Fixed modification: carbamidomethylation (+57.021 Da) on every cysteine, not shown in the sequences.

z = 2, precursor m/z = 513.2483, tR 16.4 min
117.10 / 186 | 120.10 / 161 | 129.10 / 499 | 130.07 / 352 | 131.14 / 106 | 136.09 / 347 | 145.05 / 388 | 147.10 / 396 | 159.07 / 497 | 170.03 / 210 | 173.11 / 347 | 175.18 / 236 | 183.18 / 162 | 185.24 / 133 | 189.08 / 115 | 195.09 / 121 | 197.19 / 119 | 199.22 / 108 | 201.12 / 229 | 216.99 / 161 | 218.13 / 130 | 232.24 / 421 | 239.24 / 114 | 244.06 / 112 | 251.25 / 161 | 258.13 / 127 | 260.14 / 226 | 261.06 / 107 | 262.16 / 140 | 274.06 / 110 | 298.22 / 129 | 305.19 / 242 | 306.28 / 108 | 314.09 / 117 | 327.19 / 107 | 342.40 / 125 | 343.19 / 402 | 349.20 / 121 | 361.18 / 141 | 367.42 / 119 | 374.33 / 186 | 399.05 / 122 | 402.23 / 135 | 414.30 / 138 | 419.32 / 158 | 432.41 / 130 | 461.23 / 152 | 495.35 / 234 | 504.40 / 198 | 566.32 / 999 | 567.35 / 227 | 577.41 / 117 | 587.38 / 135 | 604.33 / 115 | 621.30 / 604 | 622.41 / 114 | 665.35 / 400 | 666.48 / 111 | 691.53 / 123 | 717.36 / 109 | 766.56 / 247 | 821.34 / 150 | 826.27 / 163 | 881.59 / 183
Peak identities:
y1: 147.10
y2: 218.13
y3: 305.19
y4: 419.32
y5: 566.32
y6: 665.35
y7: 766.56
y8: 881.59
b2: 145.05
b3: 260.14
b4: 361.18
y1-H2O: 129.10
y2-NH3: 201.12
y4-NH3: 402.23
b4-H2O: 343.19
a2: 117.10
a3: 232.24
precursor-H2O(2+): 504.40
imm(F): 120.10
y5 M+1: 567.35
y6 M+1: 666.48
Best hit: SGDTVFNSAK (0.99)
Precursor error: -0.5 ppm
Intensity explained: 45%
Bond coverage: 8 of 9
Protein: Elongation factor G (fusA, P57593)
Location: 345-354
Observed mass: 1024.482 Da
Residues whose order the peaks leave open: S1-G2

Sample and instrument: The sample originates from Buchnera aphidicola str. APS (Acyrthosiphon pisum). The sample: strain: APS (symbiont of Acyrthosiphon pisum); material: Buchnera cells isolated from pea aphids; host: Acyrthosiphon pisum line LSR1, 4th instar. Proteins were digested with trypsin. The instrument used was Orbitrap Fusion. Fragment tolerance: 0.5 m/z.